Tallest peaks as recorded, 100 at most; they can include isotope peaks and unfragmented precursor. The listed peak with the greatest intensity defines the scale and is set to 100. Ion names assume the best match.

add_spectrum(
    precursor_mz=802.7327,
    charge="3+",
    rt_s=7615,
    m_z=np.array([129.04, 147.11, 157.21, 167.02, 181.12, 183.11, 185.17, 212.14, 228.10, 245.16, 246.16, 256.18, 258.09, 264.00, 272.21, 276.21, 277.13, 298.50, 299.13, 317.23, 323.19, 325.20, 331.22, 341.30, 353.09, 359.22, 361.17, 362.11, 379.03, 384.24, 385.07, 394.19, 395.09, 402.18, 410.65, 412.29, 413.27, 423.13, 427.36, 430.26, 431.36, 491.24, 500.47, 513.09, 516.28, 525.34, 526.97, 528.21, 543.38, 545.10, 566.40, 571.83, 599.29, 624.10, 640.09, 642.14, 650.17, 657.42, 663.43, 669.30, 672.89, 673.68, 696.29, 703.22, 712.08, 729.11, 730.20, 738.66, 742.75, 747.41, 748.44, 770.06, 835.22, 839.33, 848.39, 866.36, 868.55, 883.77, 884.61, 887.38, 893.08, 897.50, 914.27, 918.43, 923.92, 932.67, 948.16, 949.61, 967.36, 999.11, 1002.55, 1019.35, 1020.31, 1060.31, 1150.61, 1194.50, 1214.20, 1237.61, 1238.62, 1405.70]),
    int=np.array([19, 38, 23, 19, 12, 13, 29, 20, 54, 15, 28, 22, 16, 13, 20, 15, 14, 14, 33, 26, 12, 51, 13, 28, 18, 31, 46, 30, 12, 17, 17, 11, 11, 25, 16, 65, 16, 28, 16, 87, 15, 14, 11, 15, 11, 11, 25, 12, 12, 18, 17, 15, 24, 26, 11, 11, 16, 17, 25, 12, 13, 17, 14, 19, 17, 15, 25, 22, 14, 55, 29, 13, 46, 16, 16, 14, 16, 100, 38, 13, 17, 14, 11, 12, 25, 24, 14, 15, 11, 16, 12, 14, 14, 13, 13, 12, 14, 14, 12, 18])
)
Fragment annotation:
  147.11 y1
  228.10 b3-H2O
  246.16 b3
  276.21 y2
  331.22 a4
  359.22 b4
  412.29 b5-H2O
  413.27 b5-H2O+i
  423.13 y3
  430.26 b5
  431.36 b5+i
  525.34 b6-H2O
  543.38 b6
  663.43 b14-H2O^2
  747.41 y6
  748.44 y6+i
  770.06 parent-H3PO4^3
  835.22 y15^2 or y16-H3PO4^2
  848.39 y7
  883.77 y16^2
  932.67 y17^2
  1150.61 y10
  1237.61 y11
  1405.70 y13
Assignment: SSAIAIPPPS(+79.97)PASSTNTPNLFEK - confident
PTMs: phosphorylation on S10; Matched intensity: 36%; Cleavages seen: 13 of 22; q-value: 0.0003; Protein match: Protein SDS24 (SDS24, P38314); Protein positions: 461-483

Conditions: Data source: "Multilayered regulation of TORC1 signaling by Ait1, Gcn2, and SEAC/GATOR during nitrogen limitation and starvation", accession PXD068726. Derived from Saccharomyces cerevisiae. Digestion of the proteins employed trypsin. Instrument used: Orbitrap Fusion Lumos. MS2 resolution: low (0.5 m/z tolerance).